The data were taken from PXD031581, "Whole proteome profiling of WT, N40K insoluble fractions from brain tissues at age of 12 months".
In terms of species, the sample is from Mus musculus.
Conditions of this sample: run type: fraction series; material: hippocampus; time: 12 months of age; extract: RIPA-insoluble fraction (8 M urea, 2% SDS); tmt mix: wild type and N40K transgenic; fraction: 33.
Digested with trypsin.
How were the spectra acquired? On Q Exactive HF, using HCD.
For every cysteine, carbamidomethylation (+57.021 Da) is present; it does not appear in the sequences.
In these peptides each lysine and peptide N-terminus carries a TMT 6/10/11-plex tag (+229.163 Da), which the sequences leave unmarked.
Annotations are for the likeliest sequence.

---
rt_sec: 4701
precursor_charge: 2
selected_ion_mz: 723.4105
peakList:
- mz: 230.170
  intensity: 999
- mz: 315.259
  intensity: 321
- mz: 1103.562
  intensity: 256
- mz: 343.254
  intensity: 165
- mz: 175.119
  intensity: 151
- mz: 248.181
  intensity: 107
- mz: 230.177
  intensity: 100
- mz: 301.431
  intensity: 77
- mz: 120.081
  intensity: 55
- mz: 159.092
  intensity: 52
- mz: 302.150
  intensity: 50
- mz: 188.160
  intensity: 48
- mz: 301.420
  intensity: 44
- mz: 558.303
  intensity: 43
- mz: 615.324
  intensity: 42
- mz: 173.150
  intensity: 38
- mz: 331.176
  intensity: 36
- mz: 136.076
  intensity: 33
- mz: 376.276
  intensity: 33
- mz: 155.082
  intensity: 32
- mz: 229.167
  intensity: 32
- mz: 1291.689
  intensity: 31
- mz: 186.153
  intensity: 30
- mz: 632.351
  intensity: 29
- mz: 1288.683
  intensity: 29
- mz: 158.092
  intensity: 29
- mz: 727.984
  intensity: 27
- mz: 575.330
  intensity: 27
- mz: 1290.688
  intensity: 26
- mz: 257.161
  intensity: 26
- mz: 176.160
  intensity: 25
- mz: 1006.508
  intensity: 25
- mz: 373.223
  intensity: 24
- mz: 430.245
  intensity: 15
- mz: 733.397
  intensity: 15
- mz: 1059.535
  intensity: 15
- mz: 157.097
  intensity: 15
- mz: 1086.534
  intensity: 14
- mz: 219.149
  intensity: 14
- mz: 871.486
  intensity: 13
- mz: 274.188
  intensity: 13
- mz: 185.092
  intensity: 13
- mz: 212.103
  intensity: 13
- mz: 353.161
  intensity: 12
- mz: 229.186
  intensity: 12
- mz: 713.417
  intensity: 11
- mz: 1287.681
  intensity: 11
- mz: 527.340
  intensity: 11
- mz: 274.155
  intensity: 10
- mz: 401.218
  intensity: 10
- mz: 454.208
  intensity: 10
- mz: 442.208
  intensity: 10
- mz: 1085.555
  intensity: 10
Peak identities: 230.170 (intact tag), 315.259 (a1), 1103.562 (y10), 343.254 (b1), 175.119 (y1), 120.081 (immonium F), 159.092 (immonium W), 302.150 (int. PGF), 558.303 (y5-NH3), 615.324 (y6-NH3), 632.351 (y6), 158.092 (y1-NH3), 575.330 (y5), 257.161 (y2-NH3), 1006.508 (y9), 733.397 (y7), 1086.534 (y10-NH3), 871.486 (b6), 274.188 (y2), 212.103 (int. GPG), 713.417 (b4), 527.340 (b3), 401.218 (int. PGFV), 442.208 (int. WTGP), 1085.555 (y10-H2O)
Candidates, best first:
1) IPSWTGPGFVR [0.99]
Modified residues: only the fixed ones
Elemental formula: C66[13C]4H105N16[15N]O16
Precursor mass error: +2.4 ppm
Share of listed intensity explained: 73%
Bond coverage: 8 of 10
Taxon: Mus musculus
Precursor neutral mass: 1444.806 Da
Order taken from the database: P7-F9